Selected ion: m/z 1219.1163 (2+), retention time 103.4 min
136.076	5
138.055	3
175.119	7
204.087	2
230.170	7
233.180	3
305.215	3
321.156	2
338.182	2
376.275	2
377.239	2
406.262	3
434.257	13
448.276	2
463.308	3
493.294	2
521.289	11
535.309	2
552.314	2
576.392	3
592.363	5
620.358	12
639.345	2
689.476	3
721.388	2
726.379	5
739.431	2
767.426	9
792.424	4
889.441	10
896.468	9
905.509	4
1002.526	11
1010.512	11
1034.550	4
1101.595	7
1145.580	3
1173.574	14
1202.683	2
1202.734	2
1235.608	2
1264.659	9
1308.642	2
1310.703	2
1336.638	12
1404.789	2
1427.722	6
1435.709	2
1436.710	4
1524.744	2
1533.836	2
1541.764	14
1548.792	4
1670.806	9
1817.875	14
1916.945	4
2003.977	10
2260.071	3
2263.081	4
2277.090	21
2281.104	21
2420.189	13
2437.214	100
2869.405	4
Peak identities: 136.076 Imm-Y; 175.119 y1; 305.215 cleaved tag; 321.156 y2-NH3; 338.182 y2; 406.262 a1; 434.257 b1; 493.294 a2; 521.289 b2; 552.314 y4; 592.363 a3; 620.358 b3; 639.345 y5; 726.379 y6; 739.431 a4; 767.426 b4; 889.441 y7; 896.468 b5; 1002.526 y8; 1010.512 b6; 1101.595 y9; 1145.580 a7; 1173.574 b7; 1264.659 y10; 1308.642 a8; 1336.638 b8; 1427.722 y11; 1435.709 b9; 1524.744 y12-NH3; 1541.764 y12; 1548.792 b10; 1670.806 y13; 1817.875 y14; 1916.945 y15; 2003.977 y16; 2437.214 precursor
ID: (tmtpro)-ESVFENYYVIYSSTLYR
Confidence in the match: 99%
Close rivals: none
Elemental formula: C108[13C]7H166N22[15N]2O34; Calculated mass: 2436.2174 Da; Backbone bonds with an ion: 15 of 16; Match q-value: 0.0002; Protein's organism: Rattus norvegicus; Residues the ladder does not order: T14-L15

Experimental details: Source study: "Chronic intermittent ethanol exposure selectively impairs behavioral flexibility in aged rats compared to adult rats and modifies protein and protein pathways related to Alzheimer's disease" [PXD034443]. The sample originates from Rattus norvegicus. Recorded for this sample: material: hippocampus; time: young adult (8 weeks old at start); tmt mix: ethanol gavage and water gavage rats; fraction: 8. Proteins were digested with trypsin. MS used: Q Exactive HF.